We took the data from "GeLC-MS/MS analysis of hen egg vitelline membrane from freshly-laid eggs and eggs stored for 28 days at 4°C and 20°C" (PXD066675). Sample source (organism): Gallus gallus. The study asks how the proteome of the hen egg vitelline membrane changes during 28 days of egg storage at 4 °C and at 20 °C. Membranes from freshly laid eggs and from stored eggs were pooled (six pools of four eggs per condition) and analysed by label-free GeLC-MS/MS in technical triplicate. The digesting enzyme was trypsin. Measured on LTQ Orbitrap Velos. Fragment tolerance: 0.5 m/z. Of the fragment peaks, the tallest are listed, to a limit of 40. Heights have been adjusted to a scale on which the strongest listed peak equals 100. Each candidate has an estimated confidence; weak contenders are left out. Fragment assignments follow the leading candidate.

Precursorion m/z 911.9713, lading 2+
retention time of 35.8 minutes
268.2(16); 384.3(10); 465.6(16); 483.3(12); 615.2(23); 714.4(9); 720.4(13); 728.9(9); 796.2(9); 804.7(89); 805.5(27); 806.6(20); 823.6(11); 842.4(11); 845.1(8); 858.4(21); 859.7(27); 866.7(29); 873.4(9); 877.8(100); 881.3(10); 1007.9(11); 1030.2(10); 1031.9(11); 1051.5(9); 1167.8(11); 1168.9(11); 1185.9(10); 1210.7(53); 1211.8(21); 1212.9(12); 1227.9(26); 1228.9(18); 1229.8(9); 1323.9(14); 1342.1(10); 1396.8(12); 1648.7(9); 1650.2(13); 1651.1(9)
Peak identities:
1227.9	y9
720.4	y11++
804.7	y13++
384.3	b4
483.3	b5
1648.7	b14
1210.7	y9-NH3
1211.8	y9-NH3 13C
1228.9	y9 13C
First choice: TNPAVIPIEC(cam)HYPRR
Conf.: 99%
Chemical formula: C80H127N25O22S | Theoretical neutral mass: 1821.9308 Da | Intensity explained: 33% | Backbone bonds with an ion: 5 of 14 | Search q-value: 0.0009 | Species: Gallus gallus